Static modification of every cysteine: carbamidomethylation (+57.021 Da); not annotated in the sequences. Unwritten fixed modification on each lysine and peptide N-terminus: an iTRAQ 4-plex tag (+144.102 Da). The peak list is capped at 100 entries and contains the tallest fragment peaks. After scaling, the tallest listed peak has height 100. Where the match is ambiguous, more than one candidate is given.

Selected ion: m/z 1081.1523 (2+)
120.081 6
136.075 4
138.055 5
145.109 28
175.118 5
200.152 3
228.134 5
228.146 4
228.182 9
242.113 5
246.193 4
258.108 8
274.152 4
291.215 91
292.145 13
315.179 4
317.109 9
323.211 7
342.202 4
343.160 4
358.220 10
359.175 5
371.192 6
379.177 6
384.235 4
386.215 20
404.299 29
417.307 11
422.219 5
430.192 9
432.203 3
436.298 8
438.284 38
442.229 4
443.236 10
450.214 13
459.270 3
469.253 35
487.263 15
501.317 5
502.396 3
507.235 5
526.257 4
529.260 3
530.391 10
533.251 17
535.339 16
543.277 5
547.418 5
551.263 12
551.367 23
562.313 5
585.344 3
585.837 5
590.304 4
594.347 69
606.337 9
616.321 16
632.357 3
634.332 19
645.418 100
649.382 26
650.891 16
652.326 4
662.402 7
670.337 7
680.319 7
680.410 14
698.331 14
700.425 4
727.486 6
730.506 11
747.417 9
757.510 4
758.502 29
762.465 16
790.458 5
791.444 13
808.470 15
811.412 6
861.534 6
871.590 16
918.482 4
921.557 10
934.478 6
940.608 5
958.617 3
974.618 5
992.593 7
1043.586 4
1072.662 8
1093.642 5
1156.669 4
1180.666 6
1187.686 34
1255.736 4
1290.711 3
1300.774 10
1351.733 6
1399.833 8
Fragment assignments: y1 (291.215); y2 (404.299); y3 (535.339); y4 (649.382); y5 (762.465); y6 (861.534); y7 (974.618); y10 (1290.711); b1 (417.307); b2 (530.391); b3 (645.418); b4 (758.502); b5 (871.590); b6 (958.617); b7 (1072.662); b8 (1187.686); b8^2 (594.347); b9 (1300.774); b9^2 (650.891); b10 (1399.833); b10^2 (700.425); y4-17 (632.357); b6-18 (940.608); b8-18^2 (585.344); b8-17^2 (585.837); a2 (502.396); a4 (730.506); int IN (228.134); int SND (317.109); int LDI (342.202); int NDL (343.160); int INM (359.175); int LSND (430.192); int NDLV (442.229); cleaved tag (145.109)
Rank 1: KLDILSNDLVINMLK
How sure: confident
Modifications: only the fixed ones | Elemental formula: C89[13C]9H173N22[15N]3O26S | Explained intensity: 52% | Bond coverage: 14 of 14 | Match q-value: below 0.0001 | Stretches of unproven order: none

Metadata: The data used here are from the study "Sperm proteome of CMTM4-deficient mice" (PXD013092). Sample species: Mus musculus. Experimental condition: material: sperm; itraq mix: Cmtm4 knockout and wild type. Digestion enzyme: trypsin. Instrument used: Q Exactive.